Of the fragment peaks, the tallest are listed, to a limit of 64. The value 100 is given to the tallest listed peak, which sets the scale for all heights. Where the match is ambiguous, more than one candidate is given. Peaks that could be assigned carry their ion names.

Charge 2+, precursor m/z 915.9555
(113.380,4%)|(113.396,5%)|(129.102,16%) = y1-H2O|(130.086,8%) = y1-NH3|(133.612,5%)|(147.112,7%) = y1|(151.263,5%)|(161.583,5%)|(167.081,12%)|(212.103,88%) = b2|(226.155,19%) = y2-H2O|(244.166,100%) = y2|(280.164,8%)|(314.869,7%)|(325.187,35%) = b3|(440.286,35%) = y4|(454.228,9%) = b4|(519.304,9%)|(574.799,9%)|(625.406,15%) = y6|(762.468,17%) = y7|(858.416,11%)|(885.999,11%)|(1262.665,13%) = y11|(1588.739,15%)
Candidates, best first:
1. PNIEDAENWHGKPVPK | 90%
Modifications: none; Elemental formula: C82H123N23O25; Theoretical neutral mass: 1829.9060 Da; Share of listed intensity explained: 78%; Cleavages seen: 9 of 15; Protein: Transketolase-like protein 2 (TKTL2, Q9H0I9); Protein's organism: Homo sapiens; Precursor neutral mass: 1829.896 Da; Residues whose order the peaks leave open: P1-N2, A6-W9, G11-K12, P13-V14

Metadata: Biological source: Homo sapiens. How were the ions fragmented? By HCD.